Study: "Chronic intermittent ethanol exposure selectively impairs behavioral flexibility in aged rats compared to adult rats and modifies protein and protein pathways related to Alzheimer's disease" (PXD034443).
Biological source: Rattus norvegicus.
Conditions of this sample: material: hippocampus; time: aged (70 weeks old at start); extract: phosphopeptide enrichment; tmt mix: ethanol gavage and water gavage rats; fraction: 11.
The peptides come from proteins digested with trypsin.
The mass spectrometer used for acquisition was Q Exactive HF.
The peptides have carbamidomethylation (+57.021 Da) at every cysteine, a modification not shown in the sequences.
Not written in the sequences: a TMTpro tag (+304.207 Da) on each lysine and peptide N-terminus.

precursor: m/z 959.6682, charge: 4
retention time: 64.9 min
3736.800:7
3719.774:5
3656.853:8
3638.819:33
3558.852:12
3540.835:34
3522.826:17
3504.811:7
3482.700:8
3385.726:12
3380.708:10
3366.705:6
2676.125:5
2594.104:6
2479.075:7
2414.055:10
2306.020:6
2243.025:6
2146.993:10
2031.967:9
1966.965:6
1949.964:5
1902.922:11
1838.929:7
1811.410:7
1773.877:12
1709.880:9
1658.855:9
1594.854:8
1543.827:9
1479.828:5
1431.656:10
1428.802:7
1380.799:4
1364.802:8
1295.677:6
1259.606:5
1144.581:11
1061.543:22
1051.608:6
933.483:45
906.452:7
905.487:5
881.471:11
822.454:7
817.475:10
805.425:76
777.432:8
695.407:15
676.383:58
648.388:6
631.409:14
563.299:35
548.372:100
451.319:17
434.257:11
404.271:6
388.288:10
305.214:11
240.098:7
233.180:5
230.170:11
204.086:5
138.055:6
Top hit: EELEQQT[Phospho]DGDCDEEDDDKDGEM[Oxidation]PK, 99%
Modifications: phosphorylation on T7 and oxidation on M22; Theoretical neutral mass: 3834.6431 Da; Share of listed intensity explained: 68%; Bonds covered: 19 of 23; Precursor neutral mass: 3834.644 Da
Ion assignments: 451.319 y1, 548.372 y2, 695.407 y3, 881.471 y5, 1428.802 y7, 1543.827 y8, 1658.855 y9, 1773.877 y10, 1902.922 y11, 2031.967 y12, 2146.993 y13, 2479.075 y16, 2594.104 y17, 434.257 b1, 563.299 b2, 676.383 b3, 805.425 b4, 933.483 b5, 1061.543 b6, 631.409 y3-CH4SO, 817.475 y5-CH4SO, 1364.802 y7-CH4SO, 1479.828 y8-CH4SO, 1594.854 y9-CH4SO, 1709.880 y10-CH4SO, 1838.929 y11-CH4SO, 2243.025 y14-CH4SO, 1144.581 b7-H3PO4, 1259.606 b8-H3PO4, 1431.656 b10-H3PO4, 648.388 a3, 777.432 a4, 905.487 a5, 305.214 intact tag